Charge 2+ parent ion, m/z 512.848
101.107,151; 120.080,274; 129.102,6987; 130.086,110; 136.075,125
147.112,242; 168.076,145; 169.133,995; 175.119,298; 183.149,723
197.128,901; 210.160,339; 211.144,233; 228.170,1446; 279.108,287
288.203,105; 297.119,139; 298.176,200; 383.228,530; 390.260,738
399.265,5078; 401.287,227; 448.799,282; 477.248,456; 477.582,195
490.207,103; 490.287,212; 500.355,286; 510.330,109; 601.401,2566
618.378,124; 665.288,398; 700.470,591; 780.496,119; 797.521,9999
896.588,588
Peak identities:
a1 101.11
internal VP-CO 169.13
y1 175.12
internal VP 197.13
b2-H2O 210.16
b2-NH3 211.14
b2 228.17
y2 288.20
internal PVT 298.18
y7-H2O²⁺ 390.26
y7²⁺ 399.27
y3 401.29
y8²⁺ 448.80
y4 500.36
internal PVTVL 510.33
y5 601.40
y6 700.47
y7-NH3 780.50
y7 797.52
y8 896.59
Match: KVPVTVLIR [confident]
PTMs: none | Formula: C48H89N13O11 | Monoisotopic mass: 1023.6805 Da | Explained intensity: 70% | Backbone bonds with an ion: 8 of 8 | Residues the ladder does not order: none

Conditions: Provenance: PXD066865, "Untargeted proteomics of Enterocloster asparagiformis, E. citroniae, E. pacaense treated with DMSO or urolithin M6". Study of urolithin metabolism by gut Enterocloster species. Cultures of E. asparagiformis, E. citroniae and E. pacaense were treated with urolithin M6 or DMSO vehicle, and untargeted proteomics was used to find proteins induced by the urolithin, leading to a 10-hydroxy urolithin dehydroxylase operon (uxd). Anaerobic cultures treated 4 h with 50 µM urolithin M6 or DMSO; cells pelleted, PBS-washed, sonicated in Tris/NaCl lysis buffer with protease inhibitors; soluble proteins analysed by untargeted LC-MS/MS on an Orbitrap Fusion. Sample details: material: cell lysate; treatment: vehicle (DMSO); time: 4 h. The peptides come from proteins digested with trypsin. MS/MS acquired on Orbitrap Fusion.